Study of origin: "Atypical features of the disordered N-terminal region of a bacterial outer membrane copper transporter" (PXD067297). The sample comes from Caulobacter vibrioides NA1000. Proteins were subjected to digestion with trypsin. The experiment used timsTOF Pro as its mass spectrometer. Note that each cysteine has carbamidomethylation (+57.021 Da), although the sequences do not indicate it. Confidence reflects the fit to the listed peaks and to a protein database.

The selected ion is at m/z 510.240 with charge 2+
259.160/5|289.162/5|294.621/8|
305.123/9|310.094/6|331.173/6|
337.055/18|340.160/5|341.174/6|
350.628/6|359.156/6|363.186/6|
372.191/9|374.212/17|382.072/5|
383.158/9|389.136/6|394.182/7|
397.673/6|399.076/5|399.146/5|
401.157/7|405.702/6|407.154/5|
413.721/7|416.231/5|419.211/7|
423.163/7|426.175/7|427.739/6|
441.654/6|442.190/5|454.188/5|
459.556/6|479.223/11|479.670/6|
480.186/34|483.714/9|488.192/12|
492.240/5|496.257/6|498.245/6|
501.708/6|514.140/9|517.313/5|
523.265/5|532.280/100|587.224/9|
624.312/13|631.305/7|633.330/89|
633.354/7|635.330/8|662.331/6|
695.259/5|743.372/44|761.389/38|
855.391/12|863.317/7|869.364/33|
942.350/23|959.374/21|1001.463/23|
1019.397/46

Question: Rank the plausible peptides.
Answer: [Acetyl]-SEQTGTQAR
Probability correct: 98%
Could also be: n/a

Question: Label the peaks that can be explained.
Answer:
mz,ion
359.156,a3
372.191,y7-H2O++
374.212,y3
488.192,b4
532.280,y5
633.330,y6
743.372,y7-H2O
761.389,y7

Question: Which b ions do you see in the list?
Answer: b4.

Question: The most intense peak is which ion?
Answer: m/z 532.280 is y5: the last 5 residues (GTQAR), charge 1+.

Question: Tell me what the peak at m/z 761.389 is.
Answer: It is y7 at m/z 761.389: the last 7 residues (QTGTQAR), charge 1+.

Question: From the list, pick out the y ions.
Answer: y3, y5, y6 and y7.